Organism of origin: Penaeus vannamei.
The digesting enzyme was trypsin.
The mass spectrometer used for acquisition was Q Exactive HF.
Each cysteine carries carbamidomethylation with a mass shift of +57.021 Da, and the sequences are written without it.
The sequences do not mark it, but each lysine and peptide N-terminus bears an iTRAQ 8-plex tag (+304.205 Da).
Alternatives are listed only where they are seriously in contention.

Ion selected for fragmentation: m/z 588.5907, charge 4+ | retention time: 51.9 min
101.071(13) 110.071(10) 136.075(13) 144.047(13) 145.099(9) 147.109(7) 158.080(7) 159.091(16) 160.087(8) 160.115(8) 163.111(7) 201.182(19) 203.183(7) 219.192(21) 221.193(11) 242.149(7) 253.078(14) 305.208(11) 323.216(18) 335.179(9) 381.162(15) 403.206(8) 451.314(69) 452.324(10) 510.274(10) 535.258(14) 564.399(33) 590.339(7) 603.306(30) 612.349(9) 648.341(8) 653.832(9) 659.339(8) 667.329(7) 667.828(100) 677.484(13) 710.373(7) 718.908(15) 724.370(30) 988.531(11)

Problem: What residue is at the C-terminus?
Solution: Lysine [K].

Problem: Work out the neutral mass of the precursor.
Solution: Subtract 1.00728 from the m/z and multiply the result by 4: 2350.334 Da.

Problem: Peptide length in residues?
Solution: A total of 15 residues.

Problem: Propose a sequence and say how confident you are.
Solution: FESHLTGEEIVQLIK
Estimated confidence: 99%
Other contenders: n/a

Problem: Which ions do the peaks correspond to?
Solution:
  667.828 b9^2
  451.314 y1
  564.399 y2
  724.370 b10^2
  603.306 b8^2
  101.071 Q immonium
  677.484 y3
  510.274 b6^2
  110.071 H immonium
  403.206 b4^2
  242.149 internal QL

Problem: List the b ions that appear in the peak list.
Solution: b4, b6, b8, b9 and b10.

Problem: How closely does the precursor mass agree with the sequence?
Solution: With a calculated m/z of 588.5912, the error comes to -0.9 ppm.

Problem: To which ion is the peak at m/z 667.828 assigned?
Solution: The signal at m/z 667.828 corresponds to b9^2, namely the first 9 residues (FESHLTGEE), charge 2+.

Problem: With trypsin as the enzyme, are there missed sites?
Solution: There are none.